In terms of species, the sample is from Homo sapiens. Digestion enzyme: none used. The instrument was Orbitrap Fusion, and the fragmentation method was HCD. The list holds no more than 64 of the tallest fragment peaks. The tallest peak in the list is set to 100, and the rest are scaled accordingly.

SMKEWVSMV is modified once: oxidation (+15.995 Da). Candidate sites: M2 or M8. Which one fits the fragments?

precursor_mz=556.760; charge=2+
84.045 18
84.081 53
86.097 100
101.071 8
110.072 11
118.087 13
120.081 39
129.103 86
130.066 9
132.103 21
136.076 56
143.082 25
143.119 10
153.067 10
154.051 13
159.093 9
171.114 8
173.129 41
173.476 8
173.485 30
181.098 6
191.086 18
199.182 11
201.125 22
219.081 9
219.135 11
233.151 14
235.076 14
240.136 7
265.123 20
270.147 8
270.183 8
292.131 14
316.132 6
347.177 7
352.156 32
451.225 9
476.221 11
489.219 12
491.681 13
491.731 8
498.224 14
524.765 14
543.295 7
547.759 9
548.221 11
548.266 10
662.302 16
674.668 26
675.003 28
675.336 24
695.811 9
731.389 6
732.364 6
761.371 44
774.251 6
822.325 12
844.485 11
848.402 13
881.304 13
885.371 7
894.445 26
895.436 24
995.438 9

M8, not M2, is consistent with y3 at 352.156, b6 at 761.371 and y7 at 894.445. Localized to M8: SMKEWVSM[Oxidation]V.

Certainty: confident, 99%
Peak identities:
mz,ion
84.081,imm(K-NH3)
761.371,b6
352.156,y3
894.445,y7
201.125,y2-CH4SO
265.123,y2
191.086,a2
84.045,imm(E-H2O)
662.302,b5
498.224,b8 2+
524.765,precursor-CH4SO 2+
848.402,b7
118.087,y1
489.219,b8-H2O 2+
476.221,b4
548.266,precursor-H2O 2+ isotope
219.081,b2
547.759,precursor-H2O 2+
995.438,b8
159.093,imm(W)
451.225,y4
543.295,internal KEWV
347.177,b3